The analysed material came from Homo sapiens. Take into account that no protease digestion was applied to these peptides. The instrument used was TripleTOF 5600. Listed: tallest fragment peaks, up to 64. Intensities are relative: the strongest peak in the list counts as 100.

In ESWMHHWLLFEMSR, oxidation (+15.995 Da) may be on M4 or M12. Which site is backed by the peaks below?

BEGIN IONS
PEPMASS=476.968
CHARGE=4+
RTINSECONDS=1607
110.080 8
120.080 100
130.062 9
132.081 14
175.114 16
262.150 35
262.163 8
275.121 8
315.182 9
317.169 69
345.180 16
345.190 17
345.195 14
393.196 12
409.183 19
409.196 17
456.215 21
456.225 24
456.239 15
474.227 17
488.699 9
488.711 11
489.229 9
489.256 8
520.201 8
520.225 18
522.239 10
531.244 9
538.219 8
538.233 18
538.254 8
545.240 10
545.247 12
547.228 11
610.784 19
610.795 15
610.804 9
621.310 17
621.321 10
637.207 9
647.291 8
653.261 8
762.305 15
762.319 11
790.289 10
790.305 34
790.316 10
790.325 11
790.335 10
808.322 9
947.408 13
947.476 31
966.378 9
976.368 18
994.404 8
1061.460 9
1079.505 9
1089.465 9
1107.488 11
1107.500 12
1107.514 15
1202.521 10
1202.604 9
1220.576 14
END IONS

Ion(s) y3 at 409.183, y4 at 538.233 and b9 2+ at 610.784: match for M12, no match for M4. The peptide is ESWMHHWLLFEM(+15.99)SR; the site is M12.

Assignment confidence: 99%
What each peak is: 120.080 is imm(F); 262.150 is y2; 790.305 is b6-H2O; 610.784 is b9 2+; 409.183 is y3; 538.233 is y4; 520.225 is y4-H2O; 474.227 is y4-CH4SO; 621.310 is y5-CH4SO; 345.190 is y3-CH4SO; 456.239 is y7 2+; 1220.576 is b9; 1107.488 is b8; 545.240 is b8-H2O 2+; 808.322 is b6; 1089.465 is b8-H2O; 488.699 is b7-H2O 2+; 1079.505 is a8; 653.261 is b5-H2O; 994.404 is b7